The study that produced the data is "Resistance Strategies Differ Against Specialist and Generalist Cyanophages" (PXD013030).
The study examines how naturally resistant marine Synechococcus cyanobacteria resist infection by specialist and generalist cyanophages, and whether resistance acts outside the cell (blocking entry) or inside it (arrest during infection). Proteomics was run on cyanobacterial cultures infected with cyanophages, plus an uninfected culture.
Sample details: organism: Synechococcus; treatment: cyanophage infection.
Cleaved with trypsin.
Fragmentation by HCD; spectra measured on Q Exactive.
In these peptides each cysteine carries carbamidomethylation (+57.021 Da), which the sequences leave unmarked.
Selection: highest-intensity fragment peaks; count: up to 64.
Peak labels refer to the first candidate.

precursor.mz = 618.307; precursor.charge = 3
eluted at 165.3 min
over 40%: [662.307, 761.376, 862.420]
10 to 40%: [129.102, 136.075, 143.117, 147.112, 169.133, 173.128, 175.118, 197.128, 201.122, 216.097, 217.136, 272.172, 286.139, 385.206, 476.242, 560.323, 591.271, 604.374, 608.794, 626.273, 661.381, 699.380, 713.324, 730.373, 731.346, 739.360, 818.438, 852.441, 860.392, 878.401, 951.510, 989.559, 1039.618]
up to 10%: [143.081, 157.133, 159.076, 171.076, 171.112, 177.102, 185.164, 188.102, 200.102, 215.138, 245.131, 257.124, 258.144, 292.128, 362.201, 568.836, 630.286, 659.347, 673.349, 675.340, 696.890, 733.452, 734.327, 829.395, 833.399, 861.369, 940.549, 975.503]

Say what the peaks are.
147.112 (y1 +K) | 362.201 (y4 +SGA) | 476.242 (y5 +N) | 591.271 (y6 +D) | 662.307 (y7 +A) | 761.376 (y8 +V) | 862.420 (y9 +T) | 975.503 (y10 +L) | 245.131 (b2 +MI) | 630.286 (b5 +QQE) | 878.401 (b7 +TF) | 129.102 (y1-H2O) | 201.122 (y2-NH3) | 258.144 (y3-NH3) | 713.324 (b6-H2O) | 860.392 (b7-H2O) | 861.369 (b7-NH3) | 217.136 (a2) | 143.117 (int. VA-CO) | 171.112 (int. VA) | 197.128 (int. LT-H2O) | 215.138 (int. LT) | 216.097 (int. SGA) | 257.124 (int. QQ) | 286.139 (int. VAD)

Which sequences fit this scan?
MIQQETFLTVADNSGAK
Match confidence: firm, 99%

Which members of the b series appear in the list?
b2, b5 and b7.

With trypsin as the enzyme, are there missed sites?
None were missed.

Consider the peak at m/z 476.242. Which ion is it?
The peak at m/z 476.242 comes from y5, that is, the last 5 residues (NSGAK), charge 1+.